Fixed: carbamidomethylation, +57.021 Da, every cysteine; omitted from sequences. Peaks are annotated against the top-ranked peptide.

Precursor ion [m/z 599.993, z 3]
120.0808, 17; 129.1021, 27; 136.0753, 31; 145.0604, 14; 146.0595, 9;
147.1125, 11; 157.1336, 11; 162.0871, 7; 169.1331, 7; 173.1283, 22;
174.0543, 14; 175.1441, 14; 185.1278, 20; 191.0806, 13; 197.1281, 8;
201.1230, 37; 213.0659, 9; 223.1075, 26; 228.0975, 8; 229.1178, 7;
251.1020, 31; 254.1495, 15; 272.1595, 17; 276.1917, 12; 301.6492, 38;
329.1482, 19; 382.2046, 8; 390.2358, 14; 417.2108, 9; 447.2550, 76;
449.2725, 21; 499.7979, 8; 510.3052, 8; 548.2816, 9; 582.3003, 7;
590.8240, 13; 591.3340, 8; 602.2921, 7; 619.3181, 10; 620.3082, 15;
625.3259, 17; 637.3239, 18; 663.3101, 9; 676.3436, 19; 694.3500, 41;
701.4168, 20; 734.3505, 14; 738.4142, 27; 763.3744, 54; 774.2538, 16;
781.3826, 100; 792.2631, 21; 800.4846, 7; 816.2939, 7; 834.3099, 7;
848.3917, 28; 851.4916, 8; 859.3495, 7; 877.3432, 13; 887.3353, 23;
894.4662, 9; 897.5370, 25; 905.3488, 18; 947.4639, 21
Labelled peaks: {"147.11": "y(1)+", "548.28": "y(4)+", "663.31": "y(5)+", "734.35": "y(6)+", "848.39": "y(7)+", "947.46": "y(8)+", "229.12": "b(2)+", "625.33": "b(6)+", "738.41": "b(7)+", "851.49": "b(8)+", "129.10": "y(1)-H2O+", "201.12": "a(2)+"}
Assignment: DLKPGNLLVNADCQLK (prob. 0.99)
Theoretical neutral mass: 1796.9455 Da | Share of listed intensity explained: 18% | Bonds covered: 9 of 15 | Precursor neutral mass: 1796.957 Da

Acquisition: The peptides come from proteins digested with trypsin. Fragmented using HCD.